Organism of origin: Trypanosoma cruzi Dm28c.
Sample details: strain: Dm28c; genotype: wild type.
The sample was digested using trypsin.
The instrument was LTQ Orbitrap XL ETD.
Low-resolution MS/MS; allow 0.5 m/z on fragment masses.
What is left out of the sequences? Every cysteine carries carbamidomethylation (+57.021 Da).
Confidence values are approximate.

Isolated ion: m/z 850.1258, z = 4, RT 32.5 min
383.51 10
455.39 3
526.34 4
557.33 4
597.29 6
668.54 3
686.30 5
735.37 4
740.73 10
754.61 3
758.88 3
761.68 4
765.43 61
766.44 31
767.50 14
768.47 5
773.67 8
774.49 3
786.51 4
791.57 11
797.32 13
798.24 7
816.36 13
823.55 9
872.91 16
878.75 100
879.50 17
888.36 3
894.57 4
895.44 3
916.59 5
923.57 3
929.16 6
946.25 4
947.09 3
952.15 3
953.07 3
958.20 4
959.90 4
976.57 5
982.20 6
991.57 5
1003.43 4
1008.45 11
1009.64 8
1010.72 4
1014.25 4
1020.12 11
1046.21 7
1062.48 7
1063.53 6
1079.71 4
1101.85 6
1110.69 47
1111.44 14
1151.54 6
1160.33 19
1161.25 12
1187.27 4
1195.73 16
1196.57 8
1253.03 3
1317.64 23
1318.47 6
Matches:
* ETQREEDDCGGTERPSAGDEVANEPAAAGGPPK	99%
PTMs: only the fixed ones
Formula: C135H213N43O58S
Explained intensity: 60%
Bonds covered: 13 of 32
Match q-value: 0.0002
Residues whose order the peaks leave open: E1-D7, C9-E13, R14-A17, G18-E20, P25-A26, P31-K33
Matched peaks:
- 383.51: y9 2+
- 455.39: y5
- 526.34: y6
- 597.29: y7
- 740.73: y16 2+ or b20 3+
- 765.43: y9
- 766.44: y9 isotope
- 797.32: b22 3+
- 823.55: b14-H2O 2+
- 878.75: b24 3+
- 888.36: b7
- 894.57: y10
- 946.25: y20 2+
- 959.90: b17 2+
- 1003.43: b8
- 1008.45: y11
- 1009.64: y11 isotope
- 1020.12: b30 3+
- 1062.48: y12-NH3
- 1063.53: y12-NH3 isotope
- 1079.71: y12
- 1110.69: b20 2+
- 1160.33: b21 2+
- 1195.73: b22 2+